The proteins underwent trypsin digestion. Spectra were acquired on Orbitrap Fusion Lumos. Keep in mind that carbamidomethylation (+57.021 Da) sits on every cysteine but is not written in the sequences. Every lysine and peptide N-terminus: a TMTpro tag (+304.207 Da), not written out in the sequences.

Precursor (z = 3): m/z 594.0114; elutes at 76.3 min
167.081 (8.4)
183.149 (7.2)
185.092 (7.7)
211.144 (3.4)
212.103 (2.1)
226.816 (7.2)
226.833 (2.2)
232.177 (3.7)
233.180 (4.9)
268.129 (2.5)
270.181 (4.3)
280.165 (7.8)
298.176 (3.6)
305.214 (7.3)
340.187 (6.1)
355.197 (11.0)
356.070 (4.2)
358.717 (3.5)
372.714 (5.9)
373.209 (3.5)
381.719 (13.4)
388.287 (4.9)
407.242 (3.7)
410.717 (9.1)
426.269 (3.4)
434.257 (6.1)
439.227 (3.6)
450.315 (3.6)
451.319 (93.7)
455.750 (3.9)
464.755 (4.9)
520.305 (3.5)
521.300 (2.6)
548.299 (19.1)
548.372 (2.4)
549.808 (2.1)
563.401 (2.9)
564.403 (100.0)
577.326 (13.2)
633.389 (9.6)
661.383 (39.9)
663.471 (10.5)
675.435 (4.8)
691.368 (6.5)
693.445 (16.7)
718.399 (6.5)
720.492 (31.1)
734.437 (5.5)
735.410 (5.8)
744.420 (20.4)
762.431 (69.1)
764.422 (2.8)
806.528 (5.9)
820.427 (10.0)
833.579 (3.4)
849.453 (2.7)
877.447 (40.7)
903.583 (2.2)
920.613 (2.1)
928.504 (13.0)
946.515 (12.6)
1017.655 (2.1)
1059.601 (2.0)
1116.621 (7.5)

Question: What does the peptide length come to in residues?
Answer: 12 residues in total.

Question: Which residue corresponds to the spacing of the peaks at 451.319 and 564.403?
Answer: They sit 113.084 apart, and that matches leucine or isoleucine (L/I) (residue mass 113.084).

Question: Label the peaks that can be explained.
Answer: 564.40 y2+; 451.32 y1+; 877.45 b7+; 693.45 y3+; 577.33 b4+; 820.43 b6+; 305.21 cleaved tag; 340.19 int(PLE); 806.53 y4+; 675.44 y3-H2O+; 520.31 b3+; 849.45 a7+; 903.58 y5+; 212.10 int(GGP)

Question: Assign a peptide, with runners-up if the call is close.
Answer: GTGGWGGPLELK
Certainty: 0.99

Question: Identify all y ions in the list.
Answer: y1, y2, y3, y4 and y5.